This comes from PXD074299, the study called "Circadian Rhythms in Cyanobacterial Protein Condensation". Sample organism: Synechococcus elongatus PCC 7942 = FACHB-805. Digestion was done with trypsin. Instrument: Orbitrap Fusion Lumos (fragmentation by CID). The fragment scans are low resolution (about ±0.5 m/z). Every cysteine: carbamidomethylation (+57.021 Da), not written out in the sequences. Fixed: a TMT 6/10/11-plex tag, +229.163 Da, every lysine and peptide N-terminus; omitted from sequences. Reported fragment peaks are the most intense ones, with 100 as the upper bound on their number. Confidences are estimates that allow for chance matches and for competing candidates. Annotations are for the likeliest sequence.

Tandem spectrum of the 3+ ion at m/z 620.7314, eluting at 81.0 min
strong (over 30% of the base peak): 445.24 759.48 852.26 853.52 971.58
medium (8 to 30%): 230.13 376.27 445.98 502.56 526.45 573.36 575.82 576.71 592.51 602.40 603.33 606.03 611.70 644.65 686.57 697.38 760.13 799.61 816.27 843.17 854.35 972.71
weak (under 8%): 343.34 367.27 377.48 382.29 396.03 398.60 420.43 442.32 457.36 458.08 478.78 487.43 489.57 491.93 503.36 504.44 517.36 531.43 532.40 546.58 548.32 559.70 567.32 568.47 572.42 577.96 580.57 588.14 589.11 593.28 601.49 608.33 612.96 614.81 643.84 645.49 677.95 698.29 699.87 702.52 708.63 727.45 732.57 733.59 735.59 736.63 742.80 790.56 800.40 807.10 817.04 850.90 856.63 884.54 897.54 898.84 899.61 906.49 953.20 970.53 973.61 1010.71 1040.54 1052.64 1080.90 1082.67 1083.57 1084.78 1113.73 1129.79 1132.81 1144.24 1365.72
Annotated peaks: y4++ = 445.24 | b7 = 971.58 | y10++ = 759.48 | b7 iso1 = 972.71 | y1 = 376.27 | b5 = 799.61 | b3 = 573.36 | y8++ = 644.65 | b4 = 686.57 | y2 = 733.59 | y6++ = 531.43 | b6 = 856.63 | y3 = 790.56 | b1 = 343.34
Putative peptide: LTELLGDVGKK
Probability: 99%
Other candidates: none found
Mods: only the fixed ones
Chemical formula: C76[13C]12H153N16[15N]3O23
Theoretical neutral mass: 1859.1700 Da
Precursor error: +1.3 ppm
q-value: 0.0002